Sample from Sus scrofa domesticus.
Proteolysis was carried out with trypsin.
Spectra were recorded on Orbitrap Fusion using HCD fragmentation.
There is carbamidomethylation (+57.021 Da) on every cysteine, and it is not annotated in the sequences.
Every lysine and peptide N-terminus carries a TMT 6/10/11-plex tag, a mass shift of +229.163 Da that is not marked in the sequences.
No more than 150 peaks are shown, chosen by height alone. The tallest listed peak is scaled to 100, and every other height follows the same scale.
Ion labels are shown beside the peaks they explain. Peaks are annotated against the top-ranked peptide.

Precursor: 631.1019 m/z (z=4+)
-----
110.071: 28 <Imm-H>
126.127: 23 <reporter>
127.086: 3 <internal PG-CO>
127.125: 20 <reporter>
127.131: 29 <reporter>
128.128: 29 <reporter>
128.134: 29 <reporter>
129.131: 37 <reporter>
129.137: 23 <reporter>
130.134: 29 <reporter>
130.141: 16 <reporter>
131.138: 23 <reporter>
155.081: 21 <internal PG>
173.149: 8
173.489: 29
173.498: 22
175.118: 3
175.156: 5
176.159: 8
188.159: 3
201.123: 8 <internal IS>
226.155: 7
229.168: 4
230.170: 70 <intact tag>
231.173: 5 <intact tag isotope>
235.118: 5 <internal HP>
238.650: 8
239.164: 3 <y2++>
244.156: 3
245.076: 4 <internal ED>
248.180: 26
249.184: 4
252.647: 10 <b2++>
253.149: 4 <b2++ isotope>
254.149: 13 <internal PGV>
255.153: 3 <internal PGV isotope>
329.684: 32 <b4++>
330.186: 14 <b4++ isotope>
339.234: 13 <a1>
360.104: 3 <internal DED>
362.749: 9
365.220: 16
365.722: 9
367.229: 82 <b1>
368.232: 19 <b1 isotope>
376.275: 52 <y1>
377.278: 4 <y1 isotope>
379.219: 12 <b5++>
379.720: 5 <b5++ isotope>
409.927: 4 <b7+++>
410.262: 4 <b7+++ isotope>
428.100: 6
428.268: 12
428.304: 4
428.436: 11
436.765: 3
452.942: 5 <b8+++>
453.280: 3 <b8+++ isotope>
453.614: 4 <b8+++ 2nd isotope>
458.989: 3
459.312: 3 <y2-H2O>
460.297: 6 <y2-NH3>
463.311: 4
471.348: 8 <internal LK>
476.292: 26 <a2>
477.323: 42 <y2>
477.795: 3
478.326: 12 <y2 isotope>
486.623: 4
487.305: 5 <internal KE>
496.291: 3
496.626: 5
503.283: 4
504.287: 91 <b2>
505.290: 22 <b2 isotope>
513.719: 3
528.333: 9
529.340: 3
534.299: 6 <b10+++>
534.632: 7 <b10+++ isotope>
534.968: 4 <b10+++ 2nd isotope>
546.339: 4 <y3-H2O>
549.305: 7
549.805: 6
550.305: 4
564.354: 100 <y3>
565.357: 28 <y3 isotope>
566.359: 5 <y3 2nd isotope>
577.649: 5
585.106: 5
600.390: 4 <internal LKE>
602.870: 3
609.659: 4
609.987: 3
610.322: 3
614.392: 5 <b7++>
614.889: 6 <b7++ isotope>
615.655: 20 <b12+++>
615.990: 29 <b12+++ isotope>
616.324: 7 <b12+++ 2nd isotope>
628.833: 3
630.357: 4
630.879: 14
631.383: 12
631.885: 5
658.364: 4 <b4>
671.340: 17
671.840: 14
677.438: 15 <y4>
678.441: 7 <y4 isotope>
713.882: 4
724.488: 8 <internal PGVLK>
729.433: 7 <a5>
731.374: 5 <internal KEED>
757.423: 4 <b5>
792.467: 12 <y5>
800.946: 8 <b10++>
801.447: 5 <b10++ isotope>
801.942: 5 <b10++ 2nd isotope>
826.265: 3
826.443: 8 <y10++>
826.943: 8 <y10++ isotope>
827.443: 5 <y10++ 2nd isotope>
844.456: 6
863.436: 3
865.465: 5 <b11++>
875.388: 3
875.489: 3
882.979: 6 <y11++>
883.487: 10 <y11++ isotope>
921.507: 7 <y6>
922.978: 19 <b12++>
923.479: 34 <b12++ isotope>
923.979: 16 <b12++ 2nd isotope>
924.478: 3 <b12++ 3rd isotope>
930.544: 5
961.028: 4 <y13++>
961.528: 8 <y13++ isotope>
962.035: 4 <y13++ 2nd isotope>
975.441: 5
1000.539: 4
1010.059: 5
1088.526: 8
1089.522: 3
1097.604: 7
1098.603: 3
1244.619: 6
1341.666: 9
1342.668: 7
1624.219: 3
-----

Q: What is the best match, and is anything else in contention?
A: HHPGVLKEEDEDISTK (secure, 99%)

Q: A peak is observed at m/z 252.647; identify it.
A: m/z 252.647 represents b2++, namely the first 2 residues (HH), charge 2+.

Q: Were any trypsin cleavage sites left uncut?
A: 1 missed: after K7.